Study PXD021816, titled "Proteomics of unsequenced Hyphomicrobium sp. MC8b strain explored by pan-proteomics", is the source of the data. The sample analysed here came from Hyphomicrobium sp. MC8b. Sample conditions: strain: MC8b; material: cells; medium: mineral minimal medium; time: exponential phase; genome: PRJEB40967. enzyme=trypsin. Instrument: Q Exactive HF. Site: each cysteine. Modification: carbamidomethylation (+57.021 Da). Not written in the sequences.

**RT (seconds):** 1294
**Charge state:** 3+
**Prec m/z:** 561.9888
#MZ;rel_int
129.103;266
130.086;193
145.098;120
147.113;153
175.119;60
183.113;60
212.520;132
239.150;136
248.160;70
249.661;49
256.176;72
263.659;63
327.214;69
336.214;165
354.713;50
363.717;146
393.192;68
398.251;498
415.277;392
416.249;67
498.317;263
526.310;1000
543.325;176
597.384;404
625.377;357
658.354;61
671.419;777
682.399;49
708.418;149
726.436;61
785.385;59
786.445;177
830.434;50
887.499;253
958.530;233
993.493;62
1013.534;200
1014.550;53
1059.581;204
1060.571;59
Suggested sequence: RLGAQVTATDVRPATK
Probability: 0.99
Modifications: none; Chemical formula: C71H126N24O23; Theoretical neutral mass: 1682.9428 Da; Matched intensity: 79%; Backbone bonds with an ion: 11 of 15; Stretches of unproven order: R1-G3, V11-R12, P13-A14
Ion assignments:
| m/z | ion |
|---|---|
| 129.103 | y1-18 |
| 130.086 | y1-17 |
| 147.113 | y1 |
| 248.160 | y2 |
| 256.176 | int. VR |
| 263.659 | b5^2 |
| 327.214 | b3 |
| 336.214 | y6^2 |
| 354.713 | b7-18^2 |
| 363.717 | b7^2 |
| 398.251 | b4 |
| 416.249 | y4 |
| 498.317 | a5 |
| 526.310 | b5 |
| 597.384 | a6 |
| 625.377 | b6 |
| 671.419 | y6 |
| 708.418 | b7-18 |
| 726.436 | b7 |
| 786.445 | y7 |
| 887.499 | y8 |
| 958.530 | y9 |
| 1013.534 | b10 |
| 1059.581 | y10 |